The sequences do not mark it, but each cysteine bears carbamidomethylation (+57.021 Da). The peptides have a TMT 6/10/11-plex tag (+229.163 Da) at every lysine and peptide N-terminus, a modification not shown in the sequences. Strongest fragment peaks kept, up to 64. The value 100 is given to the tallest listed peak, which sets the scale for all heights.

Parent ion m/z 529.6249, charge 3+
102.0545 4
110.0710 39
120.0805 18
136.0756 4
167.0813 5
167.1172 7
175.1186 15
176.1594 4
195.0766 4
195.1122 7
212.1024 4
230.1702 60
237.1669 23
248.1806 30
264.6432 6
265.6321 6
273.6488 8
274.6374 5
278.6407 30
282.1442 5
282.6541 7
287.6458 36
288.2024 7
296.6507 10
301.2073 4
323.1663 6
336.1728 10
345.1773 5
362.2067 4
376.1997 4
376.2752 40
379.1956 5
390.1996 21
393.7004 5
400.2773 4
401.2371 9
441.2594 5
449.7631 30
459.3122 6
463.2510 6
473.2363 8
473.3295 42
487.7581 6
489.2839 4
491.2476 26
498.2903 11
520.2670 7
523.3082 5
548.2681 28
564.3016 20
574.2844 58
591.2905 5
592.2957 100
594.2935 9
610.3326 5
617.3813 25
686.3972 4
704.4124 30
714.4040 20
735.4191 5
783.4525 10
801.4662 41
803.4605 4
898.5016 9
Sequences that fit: {"CTTPPPSSGPK": "very high, 99%"}
PTMs: only the fixed ones | Precursor error: -0.7 ppm | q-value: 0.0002 | Source protein: Plasminogen (PLG, P06868) | Species: Bos taurus
Explained peaks:
internal PP-CO 167.1172
internal PP 195.1122
whole tag 230.1702
y2++ 237.1669
internal PPS 282.1442
a1 362.2067
y1 376.2752
internal PPPS 379.1956
b1 390.1996
y6++ 401.2371
y7++ 449.7631
a2 463.2510
b2-H2O 473.2363
y2 473.3295
y8-H2O++ 489.2839
b2 491.2476
y8++ 498.2903
a3 564.3016
b3-H2O 574.2844
b3 592.2957
y4 617.3813
y5-H2O 686.3972
y5 704.4124
y6-H2O 783.4525
y6 801.4662

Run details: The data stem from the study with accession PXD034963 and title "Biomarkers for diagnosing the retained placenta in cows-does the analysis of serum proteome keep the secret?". The sample was obtained from Bos taurus. The study asked whether the serum proteome of dairy cows reveals biomarkers of retained placenta. Serum collected 12-24 h after calving from 9 cows with retained placenta and 6 with physiologic puerperium was compared by TMT-labelled LC-MS/MS, with each run holding five samples plus a pooled internal standard. Protease for the digest: trypsin. Acquisition instrument: Q Exactive.